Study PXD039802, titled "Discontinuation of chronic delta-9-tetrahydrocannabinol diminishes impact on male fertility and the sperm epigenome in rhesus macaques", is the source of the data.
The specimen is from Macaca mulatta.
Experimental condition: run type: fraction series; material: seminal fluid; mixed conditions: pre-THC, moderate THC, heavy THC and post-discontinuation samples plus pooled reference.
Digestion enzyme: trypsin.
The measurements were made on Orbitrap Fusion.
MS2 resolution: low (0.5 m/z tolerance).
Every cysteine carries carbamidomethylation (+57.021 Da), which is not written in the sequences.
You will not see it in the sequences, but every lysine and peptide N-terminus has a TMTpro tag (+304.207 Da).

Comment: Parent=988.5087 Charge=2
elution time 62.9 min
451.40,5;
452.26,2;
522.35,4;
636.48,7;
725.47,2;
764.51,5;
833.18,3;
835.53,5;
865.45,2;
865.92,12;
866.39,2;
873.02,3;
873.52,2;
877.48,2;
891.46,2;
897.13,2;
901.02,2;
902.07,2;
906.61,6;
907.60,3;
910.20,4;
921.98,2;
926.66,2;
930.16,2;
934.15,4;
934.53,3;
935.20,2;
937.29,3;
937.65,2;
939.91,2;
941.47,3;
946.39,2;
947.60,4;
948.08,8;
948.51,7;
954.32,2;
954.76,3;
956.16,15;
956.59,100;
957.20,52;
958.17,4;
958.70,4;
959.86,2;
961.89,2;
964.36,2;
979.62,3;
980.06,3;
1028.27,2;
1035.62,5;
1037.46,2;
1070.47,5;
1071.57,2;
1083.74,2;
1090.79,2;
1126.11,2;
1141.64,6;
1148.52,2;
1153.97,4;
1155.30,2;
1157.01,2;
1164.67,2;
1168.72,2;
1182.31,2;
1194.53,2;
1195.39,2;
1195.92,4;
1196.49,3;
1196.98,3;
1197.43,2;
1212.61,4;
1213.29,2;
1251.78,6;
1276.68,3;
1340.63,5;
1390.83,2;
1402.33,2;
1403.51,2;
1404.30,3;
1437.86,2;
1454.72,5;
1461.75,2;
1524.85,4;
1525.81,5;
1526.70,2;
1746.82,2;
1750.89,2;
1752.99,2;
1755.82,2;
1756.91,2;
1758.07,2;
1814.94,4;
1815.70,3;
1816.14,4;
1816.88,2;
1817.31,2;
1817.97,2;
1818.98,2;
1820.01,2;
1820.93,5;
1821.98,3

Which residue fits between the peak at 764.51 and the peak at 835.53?
A difference of 71.02 is observed; it matches alanine (A), residue mass 71.04.

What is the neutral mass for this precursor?
The calculation (m/z − 1.00728) × 2 returns 1975.003 Da.

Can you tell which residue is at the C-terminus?
Lysine [K].

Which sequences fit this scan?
{"M[Oxidation]SWSEEAAQNAK": "high"}

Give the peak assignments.
636.48 [y3], 1251.78 [y9], 1141.64 [b7], 906.61 [y6], 1525.81 [b11], 451.40 [y1], 1035.62 [y7], 1070.47 [b6], 764.51 [y4], 1340.63 [b9], 835.53 [y5], 1454.72 [b10], 1212.61 [b8], 1524.85 [y11], 979.62 [parent-H2O++], 907.60 [y6 M+1], 941.47 [b5], 725.47 [b3], 1526.70 [b11 M+1], 1164.67 [y8], 1071.57 [b6 M+1]

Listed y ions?
y1, y3, y4, y5, y6, y7, y8, y9 and y11.

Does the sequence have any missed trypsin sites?
Missed cleavages: none.